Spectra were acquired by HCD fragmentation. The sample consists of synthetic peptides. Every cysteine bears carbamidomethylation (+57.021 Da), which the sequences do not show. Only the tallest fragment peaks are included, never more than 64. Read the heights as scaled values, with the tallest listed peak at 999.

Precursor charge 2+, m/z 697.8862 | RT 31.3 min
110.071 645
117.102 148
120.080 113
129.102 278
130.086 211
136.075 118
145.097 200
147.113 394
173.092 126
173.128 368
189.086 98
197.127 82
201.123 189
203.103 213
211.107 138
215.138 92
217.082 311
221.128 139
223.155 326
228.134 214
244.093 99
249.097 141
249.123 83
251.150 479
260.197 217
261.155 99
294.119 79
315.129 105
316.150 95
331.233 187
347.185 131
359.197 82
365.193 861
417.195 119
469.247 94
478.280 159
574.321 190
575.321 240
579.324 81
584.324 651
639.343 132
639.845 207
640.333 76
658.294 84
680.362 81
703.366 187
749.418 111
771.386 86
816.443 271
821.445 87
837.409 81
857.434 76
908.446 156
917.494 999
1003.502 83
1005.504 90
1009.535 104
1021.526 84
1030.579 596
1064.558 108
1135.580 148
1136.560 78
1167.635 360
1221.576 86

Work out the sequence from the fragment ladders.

The neutral mass calculated from the precursor m/z 697.8862 and charge 2+ is 1393.758 Da.

The y ions, taken from the C-terminus, build up from water plus a proton (19.018):
y1 147.113: +128.095 = K
y2 260.197: +113.084 = L/I
y3 331.233: +71.036 = A
y5 574.321: +243.088 = a gap consistent with D + Q, or E + N, or G + W
y6 703.366: +129.045 = E
y7 816.443: +113.077 = L/I
y8 917.494: +101.051 = T
y9 1030.579: +113.085 = L/I
y10 1167.635: +137.056 = H
Difference between MH+ and the last y ion: 227.13 = a gap consistent with A + R, or L/I + N, or Q + V

b series, reading in from the N-terminus, initial value a proton (1.007):
b2 228.134: +227.127 = a gap consistent with A + R, or L/I + N, or Q + V
b3 365.193: +137.059 = H
b4 478.280: +113.087 = L/I
b5 579.324: +101.044 = T
b7 821.445: +242.121 = a gap consistent with E + L/I, or K + N, or N + Q
b? 1135.580: +314.135 = a gap consistent with Q + W
(MH+ - H2O) less the final b ion: 241.17 = a gap consistent with K + L/I

Partial sequence: [227.127]HLTLE[243.088]ALK. Read L as L or I.

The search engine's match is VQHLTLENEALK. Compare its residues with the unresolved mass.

The gap of 227.127 is VQ, calculated 227.127.
The gap of 243.088 is NE, calculated 243.086.
The whole peptide comes to 1393.757 Da, against 1393.758 measured.

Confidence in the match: confident
Assigned peaks: 110.071 is immonium H, 129.102 is y1-H2O, 130.086 is y1-NH3, 147.113 is y1, 197.127 is internal-LT-H2O, 211.107 is b2-NH3, 215.138 is internal-LT, 223.155 is internal-HL-CO, 228.134 is b2, 244.093 is internal-EN, 251.150 is internal-HL, 260.197 is y2, 315.129 is internal-NEA, 331.233 is y3, 347.185 is b3-H2O, 365.193 is b3, 478.280 is b4, 574.321 is y5, 575.321 is y10-H2O^2, 579.324 is b5, 584.324 is y10^2, 639.343 is y11-H2O^2, 639.845 is y11-NH3^2, 703.366 is y6, 816.443 is y7, 821.445 is b7, 917.494 is y8, 1030.579 is y9, 1135.580 is b10, 1167.635 is y10